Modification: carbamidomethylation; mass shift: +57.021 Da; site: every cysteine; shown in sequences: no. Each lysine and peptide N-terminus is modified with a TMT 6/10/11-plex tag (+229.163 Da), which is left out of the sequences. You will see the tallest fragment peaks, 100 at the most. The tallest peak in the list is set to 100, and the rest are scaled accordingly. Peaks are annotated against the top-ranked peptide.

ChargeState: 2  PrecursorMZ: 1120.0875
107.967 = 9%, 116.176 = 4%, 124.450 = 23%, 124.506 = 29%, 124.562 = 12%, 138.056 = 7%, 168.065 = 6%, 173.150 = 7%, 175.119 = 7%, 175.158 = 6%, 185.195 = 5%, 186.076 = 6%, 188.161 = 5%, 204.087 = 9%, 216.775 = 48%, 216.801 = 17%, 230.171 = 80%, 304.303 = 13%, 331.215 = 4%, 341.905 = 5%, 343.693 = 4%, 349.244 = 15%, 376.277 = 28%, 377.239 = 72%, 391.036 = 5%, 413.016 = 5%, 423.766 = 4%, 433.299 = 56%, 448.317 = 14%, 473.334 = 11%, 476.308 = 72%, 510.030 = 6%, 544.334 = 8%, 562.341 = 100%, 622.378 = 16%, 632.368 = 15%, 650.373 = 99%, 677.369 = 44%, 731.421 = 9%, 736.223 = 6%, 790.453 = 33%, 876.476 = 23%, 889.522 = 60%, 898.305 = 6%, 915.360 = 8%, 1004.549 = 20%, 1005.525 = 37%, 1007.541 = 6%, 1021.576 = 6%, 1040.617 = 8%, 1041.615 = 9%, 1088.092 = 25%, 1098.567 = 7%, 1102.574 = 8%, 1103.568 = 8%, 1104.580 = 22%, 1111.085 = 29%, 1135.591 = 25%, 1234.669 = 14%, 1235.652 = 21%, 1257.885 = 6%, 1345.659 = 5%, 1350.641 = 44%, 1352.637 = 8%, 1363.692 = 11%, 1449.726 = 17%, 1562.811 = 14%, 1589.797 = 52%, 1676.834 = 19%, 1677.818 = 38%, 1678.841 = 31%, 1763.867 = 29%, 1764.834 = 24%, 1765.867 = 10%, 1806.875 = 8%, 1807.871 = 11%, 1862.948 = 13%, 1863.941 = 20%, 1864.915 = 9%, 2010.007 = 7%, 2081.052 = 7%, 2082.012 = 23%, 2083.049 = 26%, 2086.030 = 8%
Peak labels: 562.341 y3 | 650.373 b4 | 230.171 tag ion | 377.239 b1 | 476.308 b2 | 889.522 y6 | 433.299 y2 | 1589.797 y12 | 677.369 y4 | 1350.641 b10 | 1677.818 b13 | 790.453 y5 | 1111.085 precursor-H2O^2 | 1763.867 y14 | 376.277 y1 | 1135.591 y8 | 876.476 b6 | 1104.580 b8 | 1863.941 y15 M+1 | 1004.549 y7 | 1676.834 y13 | 1449.726 b11 | 622.378 a4 | 349.244 a1 | 632.368 b4-H2O | 1234.669 y9 | 448.317 a2 | 1562.811 b12 | 1862.948 y15 | 1807.871 b14 M+1 | 1363.692 y10 | 544.334 y3-H2O | 1806.875 b14
Top candidate: FVSSPEEVMDVIDEGK (very strong, 99%)
Modified residues: only the fixed ones; Calculated monoisotopic mass: 2238.1495 Da; Bond coverage: 14 of 15; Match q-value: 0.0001; Source protein: Kinesin heavy chain isoform 5C (Kif5c, P56536); Location: 173-188; Species: Rattus norvegicus

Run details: Sample origin: Rattus norvegicus. Recorded for this sample: material: adenohypophysis; multiplexed conditions: negative control and GnRH (gonadorelin) treated. The protein sample was treated with trypsin for digestion. Spectra from Q Exactive HF, fragmentation method HCD.